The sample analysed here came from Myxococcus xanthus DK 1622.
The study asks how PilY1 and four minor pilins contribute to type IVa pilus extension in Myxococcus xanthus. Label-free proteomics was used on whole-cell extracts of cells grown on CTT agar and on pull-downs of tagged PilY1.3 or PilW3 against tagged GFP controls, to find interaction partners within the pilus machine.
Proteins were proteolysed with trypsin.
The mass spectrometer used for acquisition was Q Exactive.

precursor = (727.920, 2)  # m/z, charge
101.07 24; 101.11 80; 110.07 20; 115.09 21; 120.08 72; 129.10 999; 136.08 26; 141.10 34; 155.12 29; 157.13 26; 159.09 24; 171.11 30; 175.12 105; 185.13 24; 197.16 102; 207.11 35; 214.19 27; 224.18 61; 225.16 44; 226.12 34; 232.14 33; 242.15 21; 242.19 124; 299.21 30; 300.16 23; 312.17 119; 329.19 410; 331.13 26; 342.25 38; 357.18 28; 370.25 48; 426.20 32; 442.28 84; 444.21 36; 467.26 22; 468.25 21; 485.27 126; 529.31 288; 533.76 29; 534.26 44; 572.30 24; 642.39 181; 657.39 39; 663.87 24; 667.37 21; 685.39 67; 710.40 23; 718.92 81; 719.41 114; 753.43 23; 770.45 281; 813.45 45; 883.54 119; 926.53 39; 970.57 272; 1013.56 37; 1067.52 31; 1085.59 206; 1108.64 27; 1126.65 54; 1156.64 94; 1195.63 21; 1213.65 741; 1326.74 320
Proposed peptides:
1. KLGADSIQISLPGR [99%]
PTMs: none
Chemical formula: C63H111N19O20
Calculated mass: 1453.8253 Da
Share of listed intensity explained: 73%
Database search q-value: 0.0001
Taxon: Myxococcus xanthus
Precursor neutral mass: 1453.825 Da
Order taken from the database: none
Peak annotations: 1213.65 y12+, 329.19 y3+, 1326.74 y13+, 529.31 y5+, 770.45 y7+, 970.57 y9+, 1085.59 y10+, 642.39 y6+, 485.27 b5+, 242.19 b2+, 883.54 y8+, 312.17 y3-NH3+, 719.41 prec-NH3++, 175.12 y1+, 1156.64 y11+, 442.28 y4+, 718.92 prec-H2O++, 101.11 a1+, 685.39 b7+, 224.18 b2-H2O+, 1126.65 b11+, 370.25 b4+, 813.45 b8+, 225.16 b2-NH3+, 926.53 b9+, 657.39 a7+, 342.25 a4+, 1013.56 b10+, 444.21 int. DSIQ, 232.14 y2+, 299.21 b3+, 171.11 int. LG, 357.18 int. LGAD, 1108.64 b11-H2O+, 214.19 a2+, 331.13 int. GADS, 572.30 b6+, 663.87 y13++, 101.07 imm(Q), 753.43 y7-NH3+, 467.26 b5-H2O+, 468.25 b5-NH3+, 242.15 int. IQ